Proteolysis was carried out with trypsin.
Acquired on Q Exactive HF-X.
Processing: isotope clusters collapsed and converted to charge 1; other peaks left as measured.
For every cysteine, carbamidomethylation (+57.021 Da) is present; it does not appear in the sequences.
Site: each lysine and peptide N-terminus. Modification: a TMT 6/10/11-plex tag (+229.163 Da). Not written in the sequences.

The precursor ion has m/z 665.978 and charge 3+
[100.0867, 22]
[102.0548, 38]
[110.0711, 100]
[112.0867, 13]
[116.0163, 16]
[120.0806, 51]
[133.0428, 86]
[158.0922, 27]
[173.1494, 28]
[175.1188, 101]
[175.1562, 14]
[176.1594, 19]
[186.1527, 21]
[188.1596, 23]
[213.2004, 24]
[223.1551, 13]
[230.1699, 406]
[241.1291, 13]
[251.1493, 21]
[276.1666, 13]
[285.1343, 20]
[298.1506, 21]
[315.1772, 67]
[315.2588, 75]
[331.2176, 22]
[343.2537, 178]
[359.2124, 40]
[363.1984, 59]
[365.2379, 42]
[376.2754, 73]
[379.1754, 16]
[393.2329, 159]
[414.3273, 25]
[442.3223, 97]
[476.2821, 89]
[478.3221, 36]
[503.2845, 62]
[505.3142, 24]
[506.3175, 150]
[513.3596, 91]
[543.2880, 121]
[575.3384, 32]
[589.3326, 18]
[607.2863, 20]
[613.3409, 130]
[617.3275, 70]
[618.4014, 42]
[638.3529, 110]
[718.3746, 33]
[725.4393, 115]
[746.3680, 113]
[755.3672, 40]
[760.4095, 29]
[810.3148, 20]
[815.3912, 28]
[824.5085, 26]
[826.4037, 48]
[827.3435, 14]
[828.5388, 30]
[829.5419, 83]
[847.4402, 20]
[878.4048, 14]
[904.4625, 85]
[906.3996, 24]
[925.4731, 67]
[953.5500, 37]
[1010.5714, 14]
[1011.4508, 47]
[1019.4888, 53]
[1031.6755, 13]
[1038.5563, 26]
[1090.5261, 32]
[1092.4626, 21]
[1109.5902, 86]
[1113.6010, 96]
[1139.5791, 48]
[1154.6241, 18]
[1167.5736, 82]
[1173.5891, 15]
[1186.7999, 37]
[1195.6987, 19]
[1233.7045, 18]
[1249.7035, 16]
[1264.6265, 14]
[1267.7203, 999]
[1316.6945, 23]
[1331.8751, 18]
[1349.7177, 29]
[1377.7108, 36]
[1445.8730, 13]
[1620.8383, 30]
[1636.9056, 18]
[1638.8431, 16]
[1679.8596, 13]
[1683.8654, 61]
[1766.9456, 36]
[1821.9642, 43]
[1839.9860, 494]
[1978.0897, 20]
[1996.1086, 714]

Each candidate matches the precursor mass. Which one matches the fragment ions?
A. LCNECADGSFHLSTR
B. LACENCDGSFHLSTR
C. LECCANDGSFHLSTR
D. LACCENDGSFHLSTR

The answer is A. Per candidate, the matched b and y ions number 17 for A, 12 for B, 12 for C and 12 for D.

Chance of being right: 99%
Ion assignments:
ion	m/z
cleaved tag	230.1699
b1	343.2537
y5	613.3409
b4	746.3680
y1	175.1188
imm(H)	110.0711
y4	476.2821
imm(C(cam))	133.0428
y8	904.4625
a1	315.2588
b3	617.3275
b2	503.2845
y3	363.1984
y9	1019.4888
imm(F)	120.0806
imm(E)	102.0548
a4	718.3746
y10	1090.5261
y6	760.4095
y1-17	158.0922
b5	906.3996
b7	1092.4626
y7	847.4402
a3	589.3326
a5	878.4048
y14^2+	827.3435
imm(R-17)	112.0867
y2	276.1666